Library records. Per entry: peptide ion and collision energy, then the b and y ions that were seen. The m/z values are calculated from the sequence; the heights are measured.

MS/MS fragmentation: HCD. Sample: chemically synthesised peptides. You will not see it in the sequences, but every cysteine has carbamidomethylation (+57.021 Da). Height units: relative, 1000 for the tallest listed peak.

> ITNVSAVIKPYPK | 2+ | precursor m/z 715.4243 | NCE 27
<pre>
- 147.11 (140) "y1"
- 215.14 (200) "b2"
- 244.17 (240) "y2"
- 329.18 (240) "b3"
- 407.23 (130) "y3"
- 428.25 (160) "b4"
- 504.28 (180) "y4"
- 608.36 (600) "y11²⁺"
- 632.38 (150) "y5"
- 658.88 (300) "y12²⁺"
- 745.46 (260) "y6"
- 844.53 (250) "y7"
- 915.57 (280) "y8"
- 1002.60 (1000) "y9"
- 1101.67 (150) "y10"
- 1215.71 (170) "y11"
</pre>

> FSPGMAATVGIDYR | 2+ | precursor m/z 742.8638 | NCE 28
<pre>
- 175.12 (40) "y1"
- 235.11 (70) "b2"
- 338.18 (310) "y2"
- 389.18 (20) "b4"
- 453.21 (60) "y3"
- 520.22 (30) "b5"
- 591.26 (40) "b6"
- 623.31 (270) "y5"
- 625.81 (1000) "y12²⁺"
- 669.33 (90) "y13²⁺"
- 722.38 (150) "y6"
- 823.43 (300) "y7"
- 894.47 (330) "y8"
- 965.51 (330) "y9"
- 1096.55 (80) "y10"
- 1153.57 (130) "y11"
- 1250.62 (100) "y12"
</pre>

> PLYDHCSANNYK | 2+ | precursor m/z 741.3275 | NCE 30
<pre>
- 147.11 (260) "y1"
- 211.14 (790) "b2"
- 310.18 (350) "y2"
- 374.21 (210) "b3"
- 424.22 (180) "y3"
- 489.23 (460) "b4"
- 497.21 (340) "y8²⁺"
- 529.72 (210) "b9²⁺"
- 538.26 (120) "y4"
- 554.73 (130) "y9²⁺"
- 586.74 (580) "b10²⁺"
- 609.30 (120) "y5"
- 626.29 (280) "b5"
- 636.26 (1000) "y10²⁺"
- 668.27 (120) "b11²⁺"
- 692.80 (640) "y11²⁺"
- 696.33 (340) "y6"
- 786.32 (210) "b6"
- 856.36 (610) "y7"
- 873.36 (90) "b7"
- 944.39 (160) "b8"
- 993.42 (680) "y8"
- 1058.44 (220) "b9"
- 1108.45 (510) "y9"
- 1172.48 (410) "b10"
- 1271.51 (550) "y10"
- 1335.54 (160) "b11"
- 1384.59 (50) "y11"
</pre>

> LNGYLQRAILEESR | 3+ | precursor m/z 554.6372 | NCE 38
<pre>
- 175.12 (180) "y1"
- 228.13 (140) "b2"
- 262.15 (600) "y2"
- 285.16 (70) "b3"
- 391.19 (200) "y3"
- 448.22 (10) "b4"
- 487.27 (90) "y8²⁺"
- 520.24 (170) "y4"
- 551.30 (190) "y9²⁺"
- 607.85 (490) "y10²⁺"
- 633.32 (310) "y5"
- 689.38 (180) "y11²⁺"
- 700.88 (20) "b12²⁺"
- 717.89 (1000) "y12²⁺"
- 746.40 (100) "y6"
- 774.91 (810) "y13²⁺"
- 817.44 (180) "y7"
- 916.50 (50) "b8"
- 1029.58 (20) "b9"
</pre>

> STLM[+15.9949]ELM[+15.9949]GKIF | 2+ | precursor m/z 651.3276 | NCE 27
<pre>
- 166.09 (590) "y1"
- 189.09 (450) "b2"
- 279.17 (960) "y2"
- 302.17 (250) "b3"
- 407.27 (100) "y3"
- 449.21 (430) "b4"
- 464.29 (690) "y4"
- 500.75 (140) "y8²⁺"
- 512.25 (1000) "b9²⁺"
- 557.29 (1000) "y9²⁺"
- 568.79 (410) "b10²⁺"
- 578.25 (310) "b5"
- 607.81 (100) "y10²⁺"
- 611.32 (530) "y5"
- 691.33 (380) "b6"
- 724.41 (500) "y6"
- 838.37 (550) "b7"
- 853.45 (680) "y7"
- 895.39 (210) "b8"
- 1000.48 (950) "y8"
- 1023.48 (980) "b9"
- 1113.57 (310) "y9"
- 1136.57 (410) "b10"
</pre>

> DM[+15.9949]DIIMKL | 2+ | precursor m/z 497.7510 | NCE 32
<pre>
- 132.10 (370) "y1"
- 260.20 (1000) "y2"
- 263.07 (530) "b2"
- 378.10 (890) "b3"
- 391.24 (590) "y3"
- 491.18 (470) "b4"
- 504.32 (330) "y4"
- 604.26 (150) "b5"
- 617.41 (170) "y5"
- 732.43 (440) "y6"
</pre>

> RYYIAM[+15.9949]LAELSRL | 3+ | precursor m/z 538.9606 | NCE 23
<pre>
- 132.10 (30) "y1"
- 288.20 (50) "y2"
- 309.18 (20) "y5²⁺"
- 334.18 (120) "b5²⁺"
- 344.70 (70) "y6²⁺"
- 375.24 (220) "y3"
- 401.25 (70) "y7²⁺"
- 407.70 (900) "b6²⁺"
- 464.24 (520) "b7²⁺"
- 474.76 (140) "y8²⁺"
- 483.24 (40) "b3"
- 488.32 (360) "y4"
- 499.76 (370) "b8²⁺"
- 510.28 (40) "y9²⁺"
- 564.28 (100) "b9²⁺"
- 596.32 (130) "b4"
- 617.36 (1000) "y5"
- 620.82 (30) "b10²⁺"
- 664.34 (10) "b11²⁺"
- 667.36 (330) "b5"
- 688.40 (560) "y6"
- 742.39 (60) "b12²⁺"
- 801.48 (210) "y7"
- 814.39 (540) "b6"
- 927.48 (200) "b7"
- 948.52 (30) "y8"
- 998.51 (40) "b8"
- 1019.56 (10) "y9"
- 1127.56 (50) "b9"
</pre>

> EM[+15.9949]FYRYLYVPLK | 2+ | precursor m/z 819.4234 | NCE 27
<pre>
- 147.11 (170) "y1"
- 260.20 (50) "y2"
- 277.09 (10) "b2"
- 357.25 (1000) "y3"
- 456.32 (80) "y4"
- 510.24 (30) "b7²⁺"
- 591.77 (90) "b8²⁺"
- 619.38 (30) "y5"
- 641.30 (40) "b9²⁺"
- 689.83 (20) "b10²⁺"
- 754.90 (40) "y11²⁺"
- 906.38 (10) "b6"
- 1019.47 (60) "b7"
- 1182.53 (120) "b8"
- 1281.60 (570) "b9"
- 1491.73 (50) "b11"
</pre>

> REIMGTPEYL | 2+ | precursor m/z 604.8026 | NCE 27
<pre>
- 132.10 (90) "y1"
- 295.17 (290) "y2"
- 393.20 (20) "b7²⁺"
- 399.24 (20) "b3"
- 457.72 (40) "b8²⁺"
- 521.26 (220) "y4"
- 530.28 (70) "b4"
- 539.26 (40) "b9²⁺"
- 587.30 (40) "b5"
- 688.34 (530) "b6"
- 914.44 (1000) "b8"
- 1077.50 (160) "b9"
</pre>

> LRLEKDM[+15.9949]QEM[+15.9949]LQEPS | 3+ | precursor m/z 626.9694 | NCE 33
<pre>
- 106.05 (50) "y1"
- 203.10 (1000) "y2"
- 270.19 (50) "b2"
- 332.15 (20) "y3"
- 383.28 (20) "b3"
- 512.32 (90) "b4"
- 515.77 (20) "b8²⁺"
- 580.29 (80) "b9²⁺"
- 640.41 (30) "b5"
- 653.81 (160) "b10²⁺"
- 710.35 (100) "b11²⁺"
- 755.44 (40) "b6"
- 774.38 (60) "b12²⁺"
- 838.90 (40) "b13²⁺"
- 1030.54 (20) "b8"
- 1159.58 (20) "b9"
</pre>

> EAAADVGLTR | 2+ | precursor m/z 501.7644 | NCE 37
<pre>
- 175.12 (240) "y1"
- 201.09 (290) "b2"
- 272.12 (150) "b3"
- 273.17 (10) "y5²⁺"
- 276.17 (130) "y2"
- 343.16 (40) "b4"
- 389.25 (90) "y3"
- 446.27 (1000) "y4"
- 545.34 (1000) "y5"
- 660.37 (720) "y6"
- 731.40 (420) "y7"
- 802.44 (380) "y8"
- 873.48 (40) "y9"
</pre>

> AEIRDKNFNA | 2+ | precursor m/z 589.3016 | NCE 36
<pre>
- 201.09 (760) "b2"
- 204.10 (370) "y2"
- 414.22 (580) "b7²⁺"
- 470.27 (260) "b4"
- 487.76 (460) "b8²⁺"
- 544.78 (120) "b9²⁺"
- 553.78 (300) "y9²⁺"
- 585.30 (460) "b5"
- 713.39 (650) "b6"
- 827.44 (1000) "b7"
- 974.51 (290) "b8"
- 977.52 (140) "y8"
</pre>

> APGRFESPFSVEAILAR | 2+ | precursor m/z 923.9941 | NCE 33
<pre>
- 169.10 (100) "b2"
- 175.12 (1000) "y1"
- 226.12 (50) "b3"
- 246.16 (140) "y2"
- 359.24 (180) "y3"
- 382.22 (370) "b4"
- 472.32 (80) "y4"
- 495.25 (40) "b9²⁺"
- 529.29 (70) "b5"
- 538.76 (180) "b10²⁺"
- 543.36 (610) "y5"
- 588.30 (150) "b11²⁺"
- 652.82 (430) "b12²⁺"
- 658.33 (520) "b6"
- 672.40 (140) "y6"
- 688.34 (360) "b13²⁺"
- 744.88 (30) "b14²⁺"
- 745.36 (250) "b7"
- 771.47 (70) "y7"
- 801.42 (40) "b15²⁺"
- 811.44 (70) "y14²⁺"
- 839.95 (160) "y15²⁺"
- 858.50 (140) "y8"
- 888.48 (100) "y16²⁺"
- 989.48 (100) "b9"
- 1005.57 (100) "y9"
- 1076.52 (110) "b10"
- 1102.63 (760) "y10"
- 1175.58 (80) "b11"
- 1189.66 (740) "y11"
- 1304.63 (270) "b12"
- 1318.70 (220) "y12"
- 1375.66 (210) "b13"
- 1465.77 (440) "y13"
- 1488.75 (110) "b14"
- 1601.83 (60) "b15"
- 1672.87 (150) "b16"
</pre>

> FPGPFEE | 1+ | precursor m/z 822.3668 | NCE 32
<pre>
- 245.13 (350) "b2"
- 277.10 (90) "y2"
- 302.15 (300) "b3"
- 399.20 (190) "b4"
- 521.22 (410) "y4"
- 546.27 (110) "b5"
- 578.25 (240) "y5"
- 675.30 (1000) "y6"
</pre>